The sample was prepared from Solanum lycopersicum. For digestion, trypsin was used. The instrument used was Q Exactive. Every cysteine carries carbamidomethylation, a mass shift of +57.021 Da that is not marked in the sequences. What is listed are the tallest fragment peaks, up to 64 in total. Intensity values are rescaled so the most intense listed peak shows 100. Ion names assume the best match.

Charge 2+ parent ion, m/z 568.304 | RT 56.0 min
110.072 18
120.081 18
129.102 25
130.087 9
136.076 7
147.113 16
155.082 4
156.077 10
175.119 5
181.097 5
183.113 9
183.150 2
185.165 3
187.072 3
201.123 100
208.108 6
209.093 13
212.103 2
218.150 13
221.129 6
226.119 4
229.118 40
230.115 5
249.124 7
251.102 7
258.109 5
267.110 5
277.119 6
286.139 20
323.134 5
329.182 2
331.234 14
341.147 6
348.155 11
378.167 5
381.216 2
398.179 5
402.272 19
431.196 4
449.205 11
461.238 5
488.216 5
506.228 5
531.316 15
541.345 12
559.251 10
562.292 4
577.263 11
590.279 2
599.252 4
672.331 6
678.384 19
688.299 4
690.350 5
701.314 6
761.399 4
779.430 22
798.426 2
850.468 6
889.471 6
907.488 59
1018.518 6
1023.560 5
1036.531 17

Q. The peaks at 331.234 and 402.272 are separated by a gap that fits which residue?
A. The gap equals 71.038 and corresponds to alanine (A), which has a residue mass of 71.037.

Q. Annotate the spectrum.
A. 201.123 is a2; 907.488 is y9; 229.118 is b2; 129.102 is y1-H2O; 779.430 is y7; 286.139 is b3; 402.272 is y4; 678.384 is y6; 120.081 is immonium F; 1036.531 is y10; 147.113 is y1; 531.316 is y5; 331.234 is y3; 218.150 is y2; 348.155 is internal FEA; 449.205 is internal ATFE; 130.087 is y1-NH3; 249.124 is internal TF; 1018.518 is y10-H2O; 221.129 is internal TF-CO; 850.468 is y8; 889.471 is y9-H2O; 277.119 is internal FE; 258.109 is internal EGA; 230.115 is internal GAT; 378.167 is internal TFE; 461.238 is internal FEAL; 187.072 is internal EG; 212.103 is internal GAT-H2O; 381.216 is y7-H2O++

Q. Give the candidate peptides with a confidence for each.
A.
1) VEGATFEALAK, high

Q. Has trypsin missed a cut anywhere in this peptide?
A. Missed sites: 0.

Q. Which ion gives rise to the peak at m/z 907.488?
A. m/z 907.488 is identified as y9, representing the last 9 residues (GATFEALAK), charge 1+.

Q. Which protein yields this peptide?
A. glutamate synthase (NADH) (LOC101254281, A0A3Q7FKX4), residues 898 to 908.